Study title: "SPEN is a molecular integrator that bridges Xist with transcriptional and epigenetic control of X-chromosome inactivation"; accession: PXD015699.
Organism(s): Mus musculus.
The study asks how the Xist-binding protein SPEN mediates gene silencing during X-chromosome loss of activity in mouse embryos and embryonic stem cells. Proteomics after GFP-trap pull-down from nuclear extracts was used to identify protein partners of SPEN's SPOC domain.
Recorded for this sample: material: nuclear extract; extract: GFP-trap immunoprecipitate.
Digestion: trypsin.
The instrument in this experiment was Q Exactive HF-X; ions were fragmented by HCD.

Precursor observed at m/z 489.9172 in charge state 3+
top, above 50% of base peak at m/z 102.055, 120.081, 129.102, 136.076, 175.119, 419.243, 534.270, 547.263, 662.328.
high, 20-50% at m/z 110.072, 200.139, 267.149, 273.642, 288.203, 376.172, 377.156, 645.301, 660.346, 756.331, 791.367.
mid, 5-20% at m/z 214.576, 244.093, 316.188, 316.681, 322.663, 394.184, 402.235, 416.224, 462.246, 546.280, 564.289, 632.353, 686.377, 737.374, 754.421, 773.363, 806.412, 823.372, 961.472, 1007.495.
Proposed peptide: QQHLGLEQDMLR, probability 99%
Modified residues: none | Elemental formula: C61H102N20O20S | Theoretical neutral mass: 1466.7300 Da | Matched intensity: 65% | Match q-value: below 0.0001 | From protein: Serine/threonine-protein kinase VRK1 (Vrk1, Q80X41)
Assigned peaks: 102.055 immonium E, 110.072 immonium H, 175.119 y1, 244.093 int(QD), 273.642 b5-H2O^2+, 288.203 y2, 322.663 y5-H2O^2+, 376.172 b3-H2O, 377.156 b3-NH3, 394.184 b3, 419.243 y3, 534.270 y4, 546.280 b5-H2O, 547.263 b5-NH3, 564.289 b5, 645.301 y5-NH3, 660.346 b6-NH3, 662.328 y5, 773.363 y6-H2O, 791.367 y6, 806.412 b7, 961.472 y8